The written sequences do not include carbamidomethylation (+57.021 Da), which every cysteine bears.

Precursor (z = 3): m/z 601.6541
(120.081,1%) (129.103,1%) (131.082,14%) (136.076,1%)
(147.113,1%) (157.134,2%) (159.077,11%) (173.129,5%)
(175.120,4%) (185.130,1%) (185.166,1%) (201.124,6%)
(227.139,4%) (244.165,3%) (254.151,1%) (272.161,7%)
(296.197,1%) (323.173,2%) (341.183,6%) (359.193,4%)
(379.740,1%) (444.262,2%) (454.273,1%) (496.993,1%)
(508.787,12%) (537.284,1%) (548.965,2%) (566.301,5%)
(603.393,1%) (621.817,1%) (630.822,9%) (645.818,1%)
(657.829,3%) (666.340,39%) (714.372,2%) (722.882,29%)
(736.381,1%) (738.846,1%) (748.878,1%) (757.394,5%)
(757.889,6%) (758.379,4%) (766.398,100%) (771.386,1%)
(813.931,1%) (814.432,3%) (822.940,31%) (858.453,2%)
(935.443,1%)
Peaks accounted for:
175.120 → y1 +R
379.740 → y5^2
444.262 → y6^2 +E
508.787 → y7^2 +E
566.301 → y8^2 +D
630.822 → y9^2 +E
666.340 → y10^2 +A
722.882 → y11^2 +L
766.398 → y12^2 +S
822.940 → y13^2 +I
548.965 → y13^3
858.453 → y14^2 +A
159.077 → b2 +SA
272.161 → b3 +I
359.193 → b4 +S
758.379 → b13^2
621.817 → y9-H2O^2
657.829 → y10-NH3^2
714.372 → y11-NH3^2
757.394 → y12-H2O^2
757.889 → y12-NH3^2
813.931 → y13-H2O^2
814.432 → y13-NH3^2
254.151 → b3-H2O
341.183 → b4-H2O
131.082 → a2
244.165 → a3
157.134 → int AI-CO
173.129 → int IS-CO
185.130 → int AI
201.124 → int IS
Proposed sequence: SAISLAEDEEWKRIR, probability 0.50; or SAISIAEDEEWKRLR, probability 0.50

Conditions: Species: Homo sapiens. The digestion used trypsin. Fragmentation: HCD.